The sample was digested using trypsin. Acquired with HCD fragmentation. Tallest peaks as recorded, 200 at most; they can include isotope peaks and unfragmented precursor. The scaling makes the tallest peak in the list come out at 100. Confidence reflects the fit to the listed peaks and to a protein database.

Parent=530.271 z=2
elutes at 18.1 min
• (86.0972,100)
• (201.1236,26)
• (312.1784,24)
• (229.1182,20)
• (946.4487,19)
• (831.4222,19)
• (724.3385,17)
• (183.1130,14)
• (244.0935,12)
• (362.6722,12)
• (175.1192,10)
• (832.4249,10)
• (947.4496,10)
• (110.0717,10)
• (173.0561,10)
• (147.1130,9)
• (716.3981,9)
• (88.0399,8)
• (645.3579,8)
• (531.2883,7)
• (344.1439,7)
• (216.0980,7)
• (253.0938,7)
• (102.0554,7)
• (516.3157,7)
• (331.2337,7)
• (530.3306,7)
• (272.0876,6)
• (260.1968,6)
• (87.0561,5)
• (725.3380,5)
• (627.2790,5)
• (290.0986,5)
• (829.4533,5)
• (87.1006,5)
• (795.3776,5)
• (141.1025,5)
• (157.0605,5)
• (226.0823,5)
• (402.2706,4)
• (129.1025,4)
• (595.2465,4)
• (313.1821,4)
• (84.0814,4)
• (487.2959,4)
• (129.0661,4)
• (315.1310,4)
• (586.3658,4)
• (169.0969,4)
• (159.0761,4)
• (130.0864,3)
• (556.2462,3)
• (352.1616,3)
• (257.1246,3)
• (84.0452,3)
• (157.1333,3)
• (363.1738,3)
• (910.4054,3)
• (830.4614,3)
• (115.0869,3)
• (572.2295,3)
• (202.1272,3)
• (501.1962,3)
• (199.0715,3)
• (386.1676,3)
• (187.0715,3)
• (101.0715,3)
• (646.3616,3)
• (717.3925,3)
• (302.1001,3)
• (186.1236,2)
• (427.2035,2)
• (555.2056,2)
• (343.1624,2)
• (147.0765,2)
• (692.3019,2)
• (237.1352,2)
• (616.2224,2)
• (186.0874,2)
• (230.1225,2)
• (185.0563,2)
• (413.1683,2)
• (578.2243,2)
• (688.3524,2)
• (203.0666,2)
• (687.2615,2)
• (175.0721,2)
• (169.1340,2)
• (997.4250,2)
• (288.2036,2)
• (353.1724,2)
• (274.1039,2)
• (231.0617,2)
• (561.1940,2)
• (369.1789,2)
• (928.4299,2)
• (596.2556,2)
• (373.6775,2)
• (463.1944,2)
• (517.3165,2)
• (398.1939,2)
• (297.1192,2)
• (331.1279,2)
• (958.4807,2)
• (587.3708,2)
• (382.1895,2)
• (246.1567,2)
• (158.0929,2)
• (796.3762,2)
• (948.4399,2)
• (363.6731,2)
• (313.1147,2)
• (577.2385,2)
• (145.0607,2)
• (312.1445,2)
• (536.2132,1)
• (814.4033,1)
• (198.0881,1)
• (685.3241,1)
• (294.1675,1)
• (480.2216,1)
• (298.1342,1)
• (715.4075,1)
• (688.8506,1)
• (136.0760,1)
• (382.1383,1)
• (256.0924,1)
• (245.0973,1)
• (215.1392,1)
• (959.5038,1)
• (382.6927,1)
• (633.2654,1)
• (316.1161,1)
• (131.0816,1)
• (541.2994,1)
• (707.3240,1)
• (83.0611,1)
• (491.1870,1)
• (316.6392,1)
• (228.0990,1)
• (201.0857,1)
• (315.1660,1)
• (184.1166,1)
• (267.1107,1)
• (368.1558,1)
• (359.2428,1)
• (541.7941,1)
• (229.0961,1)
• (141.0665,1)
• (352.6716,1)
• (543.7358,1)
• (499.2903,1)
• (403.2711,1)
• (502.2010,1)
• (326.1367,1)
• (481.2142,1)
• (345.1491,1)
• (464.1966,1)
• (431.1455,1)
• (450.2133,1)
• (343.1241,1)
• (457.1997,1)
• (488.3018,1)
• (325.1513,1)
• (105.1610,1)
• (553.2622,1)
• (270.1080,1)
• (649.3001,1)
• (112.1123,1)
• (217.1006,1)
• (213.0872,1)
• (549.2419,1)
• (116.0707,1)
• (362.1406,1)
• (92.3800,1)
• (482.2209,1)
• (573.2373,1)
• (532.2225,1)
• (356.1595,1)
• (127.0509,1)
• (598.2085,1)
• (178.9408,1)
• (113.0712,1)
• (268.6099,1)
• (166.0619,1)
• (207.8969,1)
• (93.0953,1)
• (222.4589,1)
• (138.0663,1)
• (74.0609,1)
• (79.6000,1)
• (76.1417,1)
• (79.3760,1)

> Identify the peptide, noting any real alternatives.
LDDAENAALK
Reliability: 99%

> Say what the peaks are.
immonium E-H2O (84.0452), immonium K-NH3 (84.0814), immonium L/I (86.0972), immonium N (87.0561), immonium L/I iso1 (87.1006), immonium D (88.0399), immonium E (102.0554), y1-H2O+ (129.1025), y1-NH3+ (130.0864), y1+ (147.1130), NA-CO internal (158.0929), DA-CO internal (159.0761), NA internal (186.0874), DA internal (187.0715), AE internal (201.0857), a2+ (201.1236), a2+ iso1 (202.1272), DD-CO internal (203.0666), b2+ (229.1182), b2+ iso1 (230.1225), DD internal (231.0617), NAA internal (257.1246), y2+ (260.1968), AEN-H2O internal (297.1192), DDA internal (302.1001), AEN internal (315.1310), DAE internal (316.1161), b3-H2O+ (326.1367), y3+ (331.2337), b3+ (344.1439), b3+ iso1 (345.1491), AENA internal (386.1676), y4+ (402.2706), y4+ iso1 (403.2711), y5-NH3+ (499.2903), y5+ (516.3157), y5+ iso1 (517.3165), y6+ (645.3579), y6+ iso1 (646.3616), y7+ (716.3981), y8-NH3+ (814.4033), y8+ (831.4222), y8+ iso1 (832.4249), y9-H2O+ (928.4299), y9+ (946.4487), y9+ iso1 (947.4496)
Likely interfering peptide: NEVHDPVDGASSDAPAEDHR (4+, m/z 530.24): y1+ (175.1192), b2+ (244.0935), y2+ (312.1784), b3+ (343.1624), y3+ (427.2035), b4+ (480.2216), y4+ (556.2462), b5+ (595.2465), b6+ (692.3019), y6+ (724.3385), y7+ (795.3776), y8+ (910.4054)